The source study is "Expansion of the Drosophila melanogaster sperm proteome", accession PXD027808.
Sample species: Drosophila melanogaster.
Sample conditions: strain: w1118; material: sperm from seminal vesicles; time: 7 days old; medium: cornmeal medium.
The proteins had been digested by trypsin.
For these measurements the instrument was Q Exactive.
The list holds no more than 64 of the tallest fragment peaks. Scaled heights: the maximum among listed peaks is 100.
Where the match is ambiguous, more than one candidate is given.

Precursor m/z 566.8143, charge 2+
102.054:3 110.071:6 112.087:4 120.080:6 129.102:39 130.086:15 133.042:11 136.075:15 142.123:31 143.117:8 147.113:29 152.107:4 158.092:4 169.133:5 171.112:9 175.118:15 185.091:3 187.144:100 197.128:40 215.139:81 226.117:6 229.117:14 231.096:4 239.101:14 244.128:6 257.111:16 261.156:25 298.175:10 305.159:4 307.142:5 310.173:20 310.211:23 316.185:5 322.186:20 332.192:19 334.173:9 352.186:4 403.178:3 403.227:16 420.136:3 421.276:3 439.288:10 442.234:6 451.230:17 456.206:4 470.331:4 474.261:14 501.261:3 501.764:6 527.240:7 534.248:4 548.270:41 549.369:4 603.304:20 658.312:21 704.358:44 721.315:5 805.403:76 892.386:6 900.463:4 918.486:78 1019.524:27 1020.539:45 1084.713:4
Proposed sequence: ITLTTEAAANK
Match probability: 99%
Not ruled out: none close
Modifications: none | Formula: C48H85N13O18 | Theoretical neutral mass: 1131.6136 Da | Precursor mass error: +0.4 ppm | Intensity explained: 64% | From protein: Dynein heavy chain at 62B (Dhc62B, Q7KVA7) | Position in protein: 3067-3077 | Precursor neutral mass: 1131.614 Da | Residues whose order the peaks leave open: none
Peaks accounted for:
ion	m/z
imm(E)	102.054
y1-H2O	129.102
y1-NH3	130.086
y1	147.113
a2	187.144
b2-H2O	197.128
b2	215.139
TE internal	231.096
y2-NH3	244.128
y2	261.156
TLT-H2O internal	298.175
b3-H2O	310.211
TLT internal	316.185
y3	332.192
TTEA internal	403.178
y4	403.227
y9-NH3++	451.230
y5	474.261
y10-H2O++	501.261
y10-NH3++	501.764
y6	603.304
y7	704.358
y8	805.403
y9-H2O	900.463
y9	918.486
y10	1019.524